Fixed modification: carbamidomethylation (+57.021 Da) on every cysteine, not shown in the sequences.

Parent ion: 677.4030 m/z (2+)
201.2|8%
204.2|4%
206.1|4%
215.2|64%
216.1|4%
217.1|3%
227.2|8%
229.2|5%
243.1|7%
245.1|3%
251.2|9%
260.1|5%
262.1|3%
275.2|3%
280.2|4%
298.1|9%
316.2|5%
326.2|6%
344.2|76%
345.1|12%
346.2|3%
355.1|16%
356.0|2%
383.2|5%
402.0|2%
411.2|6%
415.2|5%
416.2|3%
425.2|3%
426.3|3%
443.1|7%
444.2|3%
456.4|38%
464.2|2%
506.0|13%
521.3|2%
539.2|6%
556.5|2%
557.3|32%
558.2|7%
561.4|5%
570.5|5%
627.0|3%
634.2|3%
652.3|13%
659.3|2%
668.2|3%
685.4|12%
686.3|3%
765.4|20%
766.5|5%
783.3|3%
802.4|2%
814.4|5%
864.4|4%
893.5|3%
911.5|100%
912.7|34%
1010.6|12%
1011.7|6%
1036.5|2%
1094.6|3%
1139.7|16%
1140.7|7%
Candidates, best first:
1) TLEVPEKPSLIK [99%]
Modifications: none
Elemental formula: C62H108N14O19
Calculated mass: 1352.7915 Da
Mass error: -0.1 ppm
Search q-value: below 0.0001
Organism: Bacillus subtilis
Labelled peaks: 260.1 y2, 557.3 y5, 685.4 y6, 814.4 y7, 911.5 y8, 456.4 y8^2+, 1010.6 y9, 506.0 y9^2+, 1139.7 y10, 627.0 y11^2+, 215.2 b2, 344.2 b3, 443.1 b4, 1094.6 b10, 243.1 y2-NH3, 355.1 y3-H2O, 893.5 y8-H2O, 326.2 b3-H2O, 425.2 b4-H2O, 652.3 b6-NH3, 316.2 a3, 415.2 a4, 356.0 y3-H2O isotope, 444.2 b4 isotope, 558.2 y5 isotope, 686.3 y6 isotope, 912.7 y8 isotope, 1011.7 y9 isotope, 1140.7 y10 isotope

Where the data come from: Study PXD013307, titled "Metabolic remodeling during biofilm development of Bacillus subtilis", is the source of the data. The specimen is from Bacillus subtilis subsp. subtilis NCIB 3610 = ATCC 6051 = DSM 10. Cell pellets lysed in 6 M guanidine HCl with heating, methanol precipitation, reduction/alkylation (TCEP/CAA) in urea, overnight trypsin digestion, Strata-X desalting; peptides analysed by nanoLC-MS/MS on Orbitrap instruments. Digestion of the proteins employed trypsin. Acquired with HCD fragmentation. The fragment scans are low resolution (about ±0.5 m/z).